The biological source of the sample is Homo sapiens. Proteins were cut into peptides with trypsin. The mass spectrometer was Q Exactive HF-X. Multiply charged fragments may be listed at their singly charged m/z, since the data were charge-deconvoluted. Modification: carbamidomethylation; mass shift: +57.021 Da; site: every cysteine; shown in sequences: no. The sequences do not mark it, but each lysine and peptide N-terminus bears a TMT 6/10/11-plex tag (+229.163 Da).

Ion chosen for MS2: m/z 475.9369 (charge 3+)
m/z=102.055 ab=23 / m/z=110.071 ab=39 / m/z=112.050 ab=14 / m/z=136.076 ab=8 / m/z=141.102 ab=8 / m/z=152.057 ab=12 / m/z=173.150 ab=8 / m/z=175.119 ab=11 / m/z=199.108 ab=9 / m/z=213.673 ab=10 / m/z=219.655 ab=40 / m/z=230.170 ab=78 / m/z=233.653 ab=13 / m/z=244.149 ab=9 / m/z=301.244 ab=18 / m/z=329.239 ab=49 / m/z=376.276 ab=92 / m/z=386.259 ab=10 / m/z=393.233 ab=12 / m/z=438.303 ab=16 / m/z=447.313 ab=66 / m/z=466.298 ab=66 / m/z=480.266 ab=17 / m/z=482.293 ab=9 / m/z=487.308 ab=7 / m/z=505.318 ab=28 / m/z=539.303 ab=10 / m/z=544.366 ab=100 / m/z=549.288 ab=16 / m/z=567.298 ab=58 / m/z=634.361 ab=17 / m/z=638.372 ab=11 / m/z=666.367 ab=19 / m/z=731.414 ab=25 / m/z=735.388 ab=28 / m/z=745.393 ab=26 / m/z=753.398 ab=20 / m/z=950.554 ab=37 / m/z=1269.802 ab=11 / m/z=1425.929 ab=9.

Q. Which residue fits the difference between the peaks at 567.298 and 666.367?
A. Taking the difference yields 99.069, in agreement with valine (V), residue mass 99.068.

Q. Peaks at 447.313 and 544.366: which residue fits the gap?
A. With a residue mass of 97.053, proline (P) matches the gap of 97.053.

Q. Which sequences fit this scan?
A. YSSVSEPAK (99%)

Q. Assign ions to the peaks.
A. imm E at 102.055; imm Y at 136.076; tag ion at 230.170; y1 at 376.276; b1 at 393.233; y2 at 447.313; b2 at 480.266; a3 at 539.303; y3 at 544.366; b3-H2O at 549.288; b3 at 567.298; a4 at 638.372; b4 at 666.367; b5-H2O at 735.388; b5 at 753.398

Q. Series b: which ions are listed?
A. b1, b2, b3, b4 and b5.

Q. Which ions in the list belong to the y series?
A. y1, y2 and y3.